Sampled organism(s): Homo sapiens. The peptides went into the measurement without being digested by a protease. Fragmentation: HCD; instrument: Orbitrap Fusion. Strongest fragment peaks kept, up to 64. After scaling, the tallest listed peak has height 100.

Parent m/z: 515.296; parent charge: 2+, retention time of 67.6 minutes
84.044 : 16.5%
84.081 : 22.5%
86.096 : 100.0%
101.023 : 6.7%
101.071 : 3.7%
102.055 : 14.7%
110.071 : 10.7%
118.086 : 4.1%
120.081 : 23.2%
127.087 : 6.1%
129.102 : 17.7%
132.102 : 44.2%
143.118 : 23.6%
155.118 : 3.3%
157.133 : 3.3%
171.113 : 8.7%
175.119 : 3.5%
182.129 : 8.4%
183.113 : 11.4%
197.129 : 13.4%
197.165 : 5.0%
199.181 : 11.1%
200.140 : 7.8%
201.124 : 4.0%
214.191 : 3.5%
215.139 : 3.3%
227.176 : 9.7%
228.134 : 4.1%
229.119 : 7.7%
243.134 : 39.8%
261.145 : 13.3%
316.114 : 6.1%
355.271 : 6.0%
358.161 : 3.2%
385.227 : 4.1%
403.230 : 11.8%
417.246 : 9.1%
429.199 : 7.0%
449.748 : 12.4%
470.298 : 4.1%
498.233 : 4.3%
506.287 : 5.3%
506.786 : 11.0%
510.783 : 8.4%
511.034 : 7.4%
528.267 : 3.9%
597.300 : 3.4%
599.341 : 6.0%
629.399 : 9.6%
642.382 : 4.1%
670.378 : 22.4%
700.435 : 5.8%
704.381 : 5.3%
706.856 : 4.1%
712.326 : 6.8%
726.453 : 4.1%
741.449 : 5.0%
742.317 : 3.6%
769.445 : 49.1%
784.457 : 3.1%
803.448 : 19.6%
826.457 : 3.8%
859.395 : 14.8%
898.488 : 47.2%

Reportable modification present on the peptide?
None.

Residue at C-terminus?
Residue: leucine or isoleucine (L/I).

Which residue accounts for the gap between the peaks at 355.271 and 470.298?
The gap amounts to 115.027; the matching residue is aspartate (D) at residue mass 115.027.

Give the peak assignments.
132.102 y1+, 261.145 y2+, 355.271 b3+, 470.298 b4+, 599.341 b5+, 670.378 b6+, 769.445 b7+, 385.227 b7++, 898.488 b8+, 449.748 b8++, 243.134 y2-H2O+, 214.191 a2+, 642.382 a6+, 741.449 a7+, 506.287 precursor-H2O++, 506.786 precursor-NH3++, 143.118 internal AV-CO, 171.113 internal AV, 199.181 internal IL-CO, 201.124 internal LD-CO, 227.176 internal IL, 229.119 internal LD, 316.114 internal DEA, 358.161 internal LDE, 429.199 internal LDEA, 84.044 immonium E-H2O, 84.081 immonium K-NH3, 86.096 immonium L/I, 102.055 immonium E

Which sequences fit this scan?
KILDEAVEL, probability 99%

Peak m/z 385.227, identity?
m/z 385.227 = b7++; the first 7 residues (KILDEAV), charge 2+.

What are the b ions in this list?
b3, b4, b5, b6, b7 and b8.